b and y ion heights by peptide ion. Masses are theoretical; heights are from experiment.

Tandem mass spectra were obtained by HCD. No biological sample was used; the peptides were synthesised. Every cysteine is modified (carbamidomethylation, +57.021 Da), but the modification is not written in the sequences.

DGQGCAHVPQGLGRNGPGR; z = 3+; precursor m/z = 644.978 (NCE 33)
173.056 -> 5 [b2]
175.119 -> 4 [y1]
301.114 -> 6 [b3]
357.194 -> 2 [y7²⁺]
358.136 -> 6 [b4]
386.215 -> 2 [y4]
442.246 -> 3 [y9²⁺]
500.258 -> 2 [y5]
554.802 -> 100 [y11²⁺]
604.336 -> 37 [y12²⁺]
672.866 -> 46 [y13²⁺]
708.384 -> 34 [y14²⁺]
726.262 -> 13 [b7]
788.400 -> 17 [y15²⁺]
816.910 -> 49 [y16²⁺]
825.331 -> 10 [b8]
880.940 -> 3 [y17²⁺]
1108.597 -> 3 [y11]

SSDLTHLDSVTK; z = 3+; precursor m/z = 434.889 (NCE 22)
147.113 -> 3 [y1]
175.071 -> 17 [b2]
248.160 -> 2 [y2]
290.098 -> 3 [b3]
400.219 -> 7 [y7²⁺]
434.261 -> 2 [y4]
450.743 -> 14 [y8²⁺]
507.285 -> 15 [y9²⁺]
549.288 -> 4 [y5]
564.798 -> 100 [y10²⁺]
608.314 -> 49 [y11²⁺]
662.372 -> 5 [y6]
799.431 -> 3 [y7]
900.479 -> 2 [y8]

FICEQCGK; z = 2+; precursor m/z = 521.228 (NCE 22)
204.134 -> 3 [y2]
261.160 -> 34 [b2]
364.165 -> 4 [y3]
391.152 -> 22 [y6²⁺]
421.190 -> 8 [b3]
447.694 -> 9 [y7²⁺]
492.223 -> 5 [y4]
550.233 -> 2 [b4]
621.266 -> 13 [y5]
678.292 -> 1 [b5]
781.297 -> 100 [y6]
894.381 -> 4 [y7]

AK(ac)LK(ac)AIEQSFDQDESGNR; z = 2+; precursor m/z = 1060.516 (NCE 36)
175.119 -> 12 [y1]
242.150 -> 100 [b2]
289.162 -> 3 [y2]
346.183 -> 7 [y3]
355.234 -> 60 [b3]
433.215 -> 23 [y4]
525.340 -> 14 [b4]
562.258 -> 37 [y5]
596.377 -> 11 [b5]
677.285 -> 10 [y6]
709.461 -> 1 [b6]
805.344 -> 39 [y7]
920.370 -> 11 [y8]
1067.439 -> 11 [y9]
1154.471 -> 20 [y10]
1282.529 -> 11 [y11]
1411.572 -> 22 [y12]
1524.656 -> 13 [y13]
1595.693 -> 15 [y14]
1765.799 -> 2 [y15]

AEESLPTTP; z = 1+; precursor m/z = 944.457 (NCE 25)
217.118 -> 6 [y2]
330.130 -> 5 [b3]
415.219 -> 100 [y4]
417.162 -> 4 [b4]
530.246 -> 15 [b5]
829.394 -> 19 [b8]

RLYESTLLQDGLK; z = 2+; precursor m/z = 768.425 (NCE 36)
147.113 -> 97 [y1]
260.197 -> 25 [y2]
270.192 -> 4 [b2]
317.218 -> 100 [y3]
375.693 -> 4 [b6²⁺]
432.245 -> 46 [y4]
433.256 -> 10 [b3]
488.777 -> 5 [b8²⁺]
560.304 -> 19 [y5]
562.298 -> 21 [b4]
610.320 -> 4 [b10²⁺]
638.830 -> 1 [b11²⁺]
649.330 -> 7 [b5]
673.388 -> 17 [y6]
750.378 -> 46 [b6]
786.472 -> 5 [y7]
863.462 -> 95 [b7]
887.520 -> 4 [y8]
974.552 -> 10 [y9]
976.546 -> 73 [b8]
1103.594 -> 2 [y10]
1104.605 -> 30 [b9]
1219.632 -> 81 [b10]
1266.658 -> 4 [y11]
1276.653 -> 53 [b11]
1379.742 -> 2 [y12]
1389.737 -> 18 [b12]

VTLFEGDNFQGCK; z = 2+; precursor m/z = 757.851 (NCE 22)
147.113 -> 9 [y1]
201.123 -> 25 [b2]
307.143 -> 7 [y2]
314.207 -> 19 [b3]
364.165 -> 40 [y3]
461.276 -> 20 [b4]
492.223 -> 14 [y4]
527.717 -> 5 [y9²⁺]
590.318 -> 24 [b5]
601.251 -> 34 [y10²⁺]
639.292 -> 10 [y5]
647.340 -> 3 [b6]
657.793 -> 78 [y11²⁺]
708.317 -> 18 [y12²⁺]
753.335 -> 14 [y6]
762.367 -> 6 [b7]
868.362 -> 15 [y7]
876.410 -> 3 [b8]
925.383 -> 100 [y8]
1023.478 -> 6 [b9]
1054.426 -> 81 [y9]
1151.537 -> 11 [b10]
1201.494 -> 68 [y10]
1208.558 -> 2 [b11]
1314.578 -> 23 [y11]
1368.589 -> 3 [b12]
1415.626 -> 2 [y12]

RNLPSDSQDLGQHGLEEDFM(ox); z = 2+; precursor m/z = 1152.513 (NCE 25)
271.151 -> 4 [b2]
313.122 -> 6 [y2]
384.235 -> 8 [b3]
557.191 -> 4 [y4]
568.320 -> 2 [b5]
683.347 -> 50 [b6]
686.234 -> 4 [y5]
724.847 -> 4 [b13²⁺]
753.358 -> 6 [b14²⁺]
809.900 -> 15 [b15²⁺]
856.339 -> 15 [y7]
874.422 -> 27 [b16²⁺]
898.438 -> 6 [b8]
938.943 -> 31 [b17²⁺]
993.398 -> 21 [y8]
996.456 -> 100 [b18²⁺]
1013.465 -> 40 [b9]
1069.990 -> 56 [b19²⁺]
1126.549 -> 19 [b10]
1178.478 -> 10 [y10]
1183.570 -> 6 [b11]
1291.562 -> 23 [y11]
1311.629 -> 19 [b12]
1406.589 -> 2 [y12]
1448.688 -> 19 [b13]
1618.793 -> 4 [b15]
1621.680 -> 10 [y14]
1920.792 -> 2 [y17]

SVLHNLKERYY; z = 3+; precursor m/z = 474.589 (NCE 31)
182.081 -> 4 [y1]
187.108 -> 29 [b2]
345.145 -> 2 [y2]
379.695 -> 3 [y5²⁺]
436.237 -> 2 [y6²⁺]
437.251 -> 2 [b4]
493.259 -> 12 [y7²⁺]
501.246 -> 7 [y3]
551.294 -> 3 [b5]
561.788 -> 90 [y8²⁺]
618.330 -> 100 [y9²⁺]
630.288 -> 18 [y4]
667.864 -> 6 [y10²⁺]
758.383 -> 13 [y5]
871.467 -> 11 [y6]
985.510 -> 33 [y7]